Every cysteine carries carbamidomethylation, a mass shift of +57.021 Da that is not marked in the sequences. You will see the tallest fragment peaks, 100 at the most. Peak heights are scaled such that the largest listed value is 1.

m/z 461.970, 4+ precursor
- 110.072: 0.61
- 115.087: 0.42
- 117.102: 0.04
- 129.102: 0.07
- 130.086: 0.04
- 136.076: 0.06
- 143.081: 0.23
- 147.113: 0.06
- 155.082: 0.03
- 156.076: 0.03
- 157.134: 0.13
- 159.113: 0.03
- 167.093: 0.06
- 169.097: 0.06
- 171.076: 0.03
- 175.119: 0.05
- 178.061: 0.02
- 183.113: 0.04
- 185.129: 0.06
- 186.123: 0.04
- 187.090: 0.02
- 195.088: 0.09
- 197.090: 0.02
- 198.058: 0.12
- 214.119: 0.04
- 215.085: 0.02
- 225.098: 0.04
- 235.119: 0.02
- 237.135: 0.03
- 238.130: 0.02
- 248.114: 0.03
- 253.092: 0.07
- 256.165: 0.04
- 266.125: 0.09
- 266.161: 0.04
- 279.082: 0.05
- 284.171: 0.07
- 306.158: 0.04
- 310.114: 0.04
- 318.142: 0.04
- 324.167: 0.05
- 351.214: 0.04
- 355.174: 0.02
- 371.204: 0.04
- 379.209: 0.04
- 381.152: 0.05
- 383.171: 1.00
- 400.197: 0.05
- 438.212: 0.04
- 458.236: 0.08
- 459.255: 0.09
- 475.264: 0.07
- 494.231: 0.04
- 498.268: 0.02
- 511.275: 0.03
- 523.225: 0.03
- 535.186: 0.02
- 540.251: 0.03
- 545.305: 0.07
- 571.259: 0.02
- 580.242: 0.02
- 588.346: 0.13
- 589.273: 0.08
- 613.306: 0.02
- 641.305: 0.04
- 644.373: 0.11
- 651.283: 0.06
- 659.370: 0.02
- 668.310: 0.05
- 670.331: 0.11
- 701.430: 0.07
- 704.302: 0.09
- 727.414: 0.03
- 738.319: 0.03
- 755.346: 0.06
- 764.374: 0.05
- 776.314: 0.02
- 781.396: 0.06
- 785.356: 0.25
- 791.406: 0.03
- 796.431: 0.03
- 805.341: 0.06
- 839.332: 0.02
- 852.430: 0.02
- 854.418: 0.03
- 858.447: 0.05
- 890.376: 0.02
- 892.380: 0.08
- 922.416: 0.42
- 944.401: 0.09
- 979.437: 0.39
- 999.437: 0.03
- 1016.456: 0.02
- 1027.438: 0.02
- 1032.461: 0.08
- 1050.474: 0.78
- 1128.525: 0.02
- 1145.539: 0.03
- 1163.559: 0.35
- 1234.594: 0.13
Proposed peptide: VNSVHPGYVSTDMSSHK, 0.99
Modified residues: none
Calculated monoisotopic mass: 1843.8523 Da
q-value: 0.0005
Peaks accounted for: y1 +K (147.113); y2 +H (284.171); y3 +S (371.204); y4 +S (458.236); y5 +M (589.273); y6 +D (704.302); y8 +ST (892.380); b2 +VN (214.119); b8 (854.418); y1-H2O (129.102); y1-NH3 (130.086); y2-H2O (266.161); y5-H2O (571.259); b2-NH3 (197.090); a2 (186.123); immonium H (110.072); immonium Y (136.076)

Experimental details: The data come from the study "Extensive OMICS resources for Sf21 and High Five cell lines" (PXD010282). The study covers Spodoptera frugiperda and Trichoplusia ni. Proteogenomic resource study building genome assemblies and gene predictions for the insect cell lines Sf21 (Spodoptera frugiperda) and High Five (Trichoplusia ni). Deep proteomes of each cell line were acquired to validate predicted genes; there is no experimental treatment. Recorded for this sample: strain: Sf21; material: cells; extract: tryptic peptides, high pH reversed-phase prefractionated; method: MaxQuant Andromeda peak list, HCD FTMS. The digesting enzyme was trypsin. Processing: isotope clusters collapsed and converted to charge 1; other peaks left as measured.